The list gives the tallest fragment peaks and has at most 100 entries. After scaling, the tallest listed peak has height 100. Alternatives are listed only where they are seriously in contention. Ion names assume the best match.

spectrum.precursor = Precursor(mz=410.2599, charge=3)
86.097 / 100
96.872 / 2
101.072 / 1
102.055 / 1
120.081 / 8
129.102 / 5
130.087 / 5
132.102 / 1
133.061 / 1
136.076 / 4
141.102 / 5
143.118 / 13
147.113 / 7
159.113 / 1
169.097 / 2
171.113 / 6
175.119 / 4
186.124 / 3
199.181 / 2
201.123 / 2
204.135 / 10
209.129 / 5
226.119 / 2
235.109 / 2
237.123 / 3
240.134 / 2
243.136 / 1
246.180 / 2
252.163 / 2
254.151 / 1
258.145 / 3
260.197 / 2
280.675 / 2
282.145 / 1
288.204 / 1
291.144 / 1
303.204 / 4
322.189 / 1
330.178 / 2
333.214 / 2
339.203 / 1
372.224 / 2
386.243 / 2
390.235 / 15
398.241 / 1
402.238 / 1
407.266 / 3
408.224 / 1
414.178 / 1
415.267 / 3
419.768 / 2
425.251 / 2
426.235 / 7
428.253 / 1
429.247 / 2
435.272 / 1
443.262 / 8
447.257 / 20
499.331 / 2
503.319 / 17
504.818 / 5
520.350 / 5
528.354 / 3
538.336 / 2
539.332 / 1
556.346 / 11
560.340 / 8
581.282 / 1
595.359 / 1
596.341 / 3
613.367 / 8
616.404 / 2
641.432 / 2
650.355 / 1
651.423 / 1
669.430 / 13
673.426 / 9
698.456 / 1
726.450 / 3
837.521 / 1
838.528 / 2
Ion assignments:
147.113 y1 +K
246.180 y2 +V
333.214 y3 +S
390.235 y4 +G
503.319 y5 +I
252.163 y5++
616.404 y6 +I
673.426 y7 +G
186.124 b1 +[+57.0215]-K
330.178 b3 +GS
443.262 b4 +L
556.346 b5 +L
613.367 b6 +G
726.450 b7 +I
129.102 y1-H2O
130.087 y1-NH3
372.224 y4-H2O
226.119 b2-NH3
425.251 b4-H2O
426.235 b4-NH3
538.336 b5-H2O
595.359 b6-H2O
596.341 b6-NH3
415.267 a4
528.354 a5
698.456 a7
143.118 internal LG-CO
171.113 internal LG
201.123 internal SL
240.134 internal GSL-H2O
258.145 internal GSL
86.097 imm L/I
Best match: [+57.0215]-KGSLLGIIGSVK
Reliability: favoured
Not ruled out: K[+57.0215]GSLLGIIGSVK (outside chance)
These differ only in where the modification sits.

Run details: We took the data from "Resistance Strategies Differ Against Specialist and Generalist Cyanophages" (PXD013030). Proteins extracted in 2% SDC with sonication, reduced, alkylated and digested twice with trypsin, desalted on C18 tips; label-free reverse-phase nanoLC (180 min gradient) on a Q Exactive Plus, positive mode, top-10 HCD. The sample: organism: Synechococcus; treatment: cyanophage infection. The peptides come from proteins digested with trypsin. Method used for fragmentation: HCD.